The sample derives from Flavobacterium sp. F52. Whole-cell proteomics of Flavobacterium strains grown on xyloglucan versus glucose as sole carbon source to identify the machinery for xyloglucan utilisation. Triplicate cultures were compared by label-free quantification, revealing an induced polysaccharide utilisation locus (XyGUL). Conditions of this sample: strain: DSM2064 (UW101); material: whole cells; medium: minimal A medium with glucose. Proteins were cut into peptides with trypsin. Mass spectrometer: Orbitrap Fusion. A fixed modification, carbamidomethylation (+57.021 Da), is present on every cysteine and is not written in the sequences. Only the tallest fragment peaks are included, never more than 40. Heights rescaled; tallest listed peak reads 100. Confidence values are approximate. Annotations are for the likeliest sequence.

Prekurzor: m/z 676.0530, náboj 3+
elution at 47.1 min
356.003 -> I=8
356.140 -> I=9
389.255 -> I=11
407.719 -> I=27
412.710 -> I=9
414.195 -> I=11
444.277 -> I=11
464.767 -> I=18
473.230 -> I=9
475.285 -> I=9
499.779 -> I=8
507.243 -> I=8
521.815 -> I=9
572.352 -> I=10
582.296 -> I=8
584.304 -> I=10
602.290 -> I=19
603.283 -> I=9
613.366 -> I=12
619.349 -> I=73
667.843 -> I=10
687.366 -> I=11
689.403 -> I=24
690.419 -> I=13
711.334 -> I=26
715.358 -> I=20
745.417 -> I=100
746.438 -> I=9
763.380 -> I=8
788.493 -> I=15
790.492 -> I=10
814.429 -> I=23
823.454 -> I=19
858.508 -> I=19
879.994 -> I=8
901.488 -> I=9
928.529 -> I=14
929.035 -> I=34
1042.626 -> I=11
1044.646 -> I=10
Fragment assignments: 475.285 [y4], 745.417 [y7], 858.508 [y8], 1042.626 [y10], 521.815 [y10^2], 823.454 [y15^2], 879.994 [y16^2], 928.529 [y17^2], 619.349 [y17^3], 414.195 [internal VNAE], 715.358 [internal PLFDEI]
Plausible peptides:
1. GIPLFDEIVIAIGVNAEKK (fairly confident, 90%)
PTMs: none
Molecular formula: C94H156N22O27
Calculated monoisotopic mass: 2025.1510 Da
Explained intensity: 43%
Cleavages seen: 7 of 18
From protein: Phosphopantetheine adenylyltransferase (coaD, A0AAC9GG75)
Residues: 24-42
Precursor neutral mass: 2025.137 Da
Stretches of unproven order: G1-I2, F5-V9, I10-A11, G13-N15, A16-K19